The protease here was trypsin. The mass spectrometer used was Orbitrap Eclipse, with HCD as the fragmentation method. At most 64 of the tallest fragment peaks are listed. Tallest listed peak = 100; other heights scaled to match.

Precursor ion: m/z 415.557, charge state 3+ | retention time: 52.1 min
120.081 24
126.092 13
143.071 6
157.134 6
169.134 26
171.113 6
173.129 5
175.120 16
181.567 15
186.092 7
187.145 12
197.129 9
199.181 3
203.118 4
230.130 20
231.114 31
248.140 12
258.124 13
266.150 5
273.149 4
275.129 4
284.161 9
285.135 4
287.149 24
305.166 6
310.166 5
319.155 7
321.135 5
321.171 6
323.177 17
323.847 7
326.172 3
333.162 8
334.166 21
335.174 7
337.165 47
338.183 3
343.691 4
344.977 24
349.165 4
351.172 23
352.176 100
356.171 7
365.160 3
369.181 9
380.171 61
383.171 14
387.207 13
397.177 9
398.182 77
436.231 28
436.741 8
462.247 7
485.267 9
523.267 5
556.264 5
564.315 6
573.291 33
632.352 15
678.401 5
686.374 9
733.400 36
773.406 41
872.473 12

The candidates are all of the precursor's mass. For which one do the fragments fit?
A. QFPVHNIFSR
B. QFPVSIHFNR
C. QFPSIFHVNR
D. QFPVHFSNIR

Select B (QFPVSIHFNR). b and y ions matched to peaks: 7 for A, 11 for B, 4 for C and 7 for D.

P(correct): 0.99
Peak labels: y1 175.12 | y3 436.23 | y4 573.29 | y4++ 287.15 | y5 686.37 | y5++ 343.69 | y6 773.41 | y6++ 387.21 | y7 872.47 | y7++ 436.74 | y8++ 485.27 | y8+++ 323.85 | y4-NH3 556.26 | y5-NH3++ 335.17 | b2-H2O 258.12 | a2 248.14 | int(PVS-H2O) 266.15 | int(PVS) 284.16 | int(SIH) 338.18 | immonium F 120.08